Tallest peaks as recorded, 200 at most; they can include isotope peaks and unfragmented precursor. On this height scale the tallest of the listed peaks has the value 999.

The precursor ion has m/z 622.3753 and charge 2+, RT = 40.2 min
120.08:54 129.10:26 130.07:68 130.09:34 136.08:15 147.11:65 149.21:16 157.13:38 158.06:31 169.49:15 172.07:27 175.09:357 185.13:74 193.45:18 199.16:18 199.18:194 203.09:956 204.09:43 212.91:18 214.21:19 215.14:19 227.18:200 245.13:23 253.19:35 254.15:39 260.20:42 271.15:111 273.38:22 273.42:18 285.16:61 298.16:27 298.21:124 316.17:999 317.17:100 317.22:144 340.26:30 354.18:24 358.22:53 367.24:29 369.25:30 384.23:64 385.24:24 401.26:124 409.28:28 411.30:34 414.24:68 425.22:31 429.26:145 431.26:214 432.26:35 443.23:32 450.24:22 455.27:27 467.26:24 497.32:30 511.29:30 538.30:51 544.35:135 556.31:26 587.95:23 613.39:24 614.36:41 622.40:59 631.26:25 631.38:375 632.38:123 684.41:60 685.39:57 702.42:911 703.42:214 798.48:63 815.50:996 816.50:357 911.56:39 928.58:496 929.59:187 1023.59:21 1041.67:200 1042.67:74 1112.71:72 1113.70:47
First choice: MALLLASINGLK
Confidence: 0.99
Elemental formula: C56H102N14O15S
Monoisotopic mass: 1242.7370 Da
Intensity explained: 87%
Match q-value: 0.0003
Protein match: Osiris 23 (Osi23, Q9VA75)
Species: Drosophila melanogaster
Order taken from the database: none
Assignments:
129.10 y_1-H2O
130.09 y_1-NH3
147.11 y_1
157.13 AL-CO internal
172.07 NG internal
175.09 a_2
185.13 AL internal
199.18 LL-CO internal
203.09 b_2
204.09 b_2 isotope
227.18 LL internal
260.20 y_2
285.16 ING internal
298.16 b_3-H2O
298.21 ALL internal
316.17 b_3
317.17 b_3 isotope
317.22 y_3
340.26 LLL internal
401.26 a_4
411.30 ALLL internal
414.24 y_4-NH3
429.26 b_4
431.26 y_4
544.35 y_5
614.36 y_6-NH3
631.38 y_6
632.38 y_6 isotope
684.41 y_7-H2O
685.39 y_7-NH3
702.42 y_7
703.42 y_7 isotope
798.48 y_8-NH3
815.50 y_8
816.50 y_8 isotope
911.56 y_9-NH3
928.58 y_9
929.59 y_9 isotope
1041.67 y_10
1042.67 y_10 isotope
1112.71 y_11

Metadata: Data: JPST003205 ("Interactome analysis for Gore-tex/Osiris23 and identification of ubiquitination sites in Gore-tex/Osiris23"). The sample originates from Drosophila melanogaster. Digestion enzyme: trypsin.